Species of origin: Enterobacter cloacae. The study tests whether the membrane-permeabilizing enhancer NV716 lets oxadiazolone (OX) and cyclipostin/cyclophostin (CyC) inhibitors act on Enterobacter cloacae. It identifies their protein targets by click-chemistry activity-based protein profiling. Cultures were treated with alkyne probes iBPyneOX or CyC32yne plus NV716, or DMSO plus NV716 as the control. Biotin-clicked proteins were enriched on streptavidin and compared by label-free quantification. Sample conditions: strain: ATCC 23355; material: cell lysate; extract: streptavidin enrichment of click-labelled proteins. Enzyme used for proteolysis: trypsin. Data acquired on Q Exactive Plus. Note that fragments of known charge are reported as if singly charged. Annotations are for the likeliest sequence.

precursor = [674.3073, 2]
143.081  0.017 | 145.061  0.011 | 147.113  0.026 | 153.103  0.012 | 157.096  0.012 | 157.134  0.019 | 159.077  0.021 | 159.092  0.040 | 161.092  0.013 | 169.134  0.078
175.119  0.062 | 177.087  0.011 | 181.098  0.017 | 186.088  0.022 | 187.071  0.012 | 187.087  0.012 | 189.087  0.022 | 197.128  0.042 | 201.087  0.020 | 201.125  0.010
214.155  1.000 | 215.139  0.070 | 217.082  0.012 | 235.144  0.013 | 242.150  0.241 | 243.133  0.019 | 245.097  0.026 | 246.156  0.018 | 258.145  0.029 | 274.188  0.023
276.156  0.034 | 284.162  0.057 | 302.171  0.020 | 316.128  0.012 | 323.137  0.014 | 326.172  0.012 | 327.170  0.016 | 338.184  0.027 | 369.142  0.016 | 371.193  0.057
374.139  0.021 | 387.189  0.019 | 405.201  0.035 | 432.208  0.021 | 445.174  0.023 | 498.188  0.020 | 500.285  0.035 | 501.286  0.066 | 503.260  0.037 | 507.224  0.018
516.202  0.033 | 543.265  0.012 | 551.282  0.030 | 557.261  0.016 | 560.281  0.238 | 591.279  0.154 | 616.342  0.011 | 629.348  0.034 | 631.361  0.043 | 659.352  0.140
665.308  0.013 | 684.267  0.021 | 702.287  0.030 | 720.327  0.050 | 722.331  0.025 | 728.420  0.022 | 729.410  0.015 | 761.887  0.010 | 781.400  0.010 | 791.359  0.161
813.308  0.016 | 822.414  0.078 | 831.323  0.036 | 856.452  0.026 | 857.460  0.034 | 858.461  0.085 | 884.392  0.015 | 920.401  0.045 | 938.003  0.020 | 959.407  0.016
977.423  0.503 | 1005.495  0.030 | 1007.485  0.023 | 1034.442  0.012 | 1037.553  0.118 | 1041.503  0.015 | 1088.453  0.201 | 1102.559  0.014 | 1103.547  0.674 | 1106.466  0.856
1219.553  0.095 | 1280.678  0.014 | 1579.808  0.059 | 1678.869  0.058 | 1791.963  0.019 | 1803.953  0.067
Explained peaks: 147.113 is y_1, 276.156 is y_2, 405.201 is y_3, 591.279 is y_4, 720.327 is y_5, 791.359 is y_6, 920.401 is y_7, 977.423 is y_8, 1106.466 is y_9, 1219.553 is y_10, 242.150 is b_2, 371.193 is b_3, 557.261 is b_5, 258.145 is y_2-18, 387.189 is y_3-18, 959.407 is y_8-18, 1088.453 is y_9-18, 214.155 is a_2, 665.308 is parent-18^2, 159.077 is int. EG-28, 187.071 is int. EG, 201.087 is int. EA, 215.139 is int. LE-28, 243.133 is int. LE, 316.128 is int. EW, 445.174 is int. EWE, 159.092 is immonium W
What it could be:
1) [Carbamidomethyl]-ALEGEAEWEEK (85%)
Elemental formula: C58H86N14O23 | Calculated mass: 1346.5990 Da | Mass error: +0.8 ppm | Share of listed intensity explained: 56%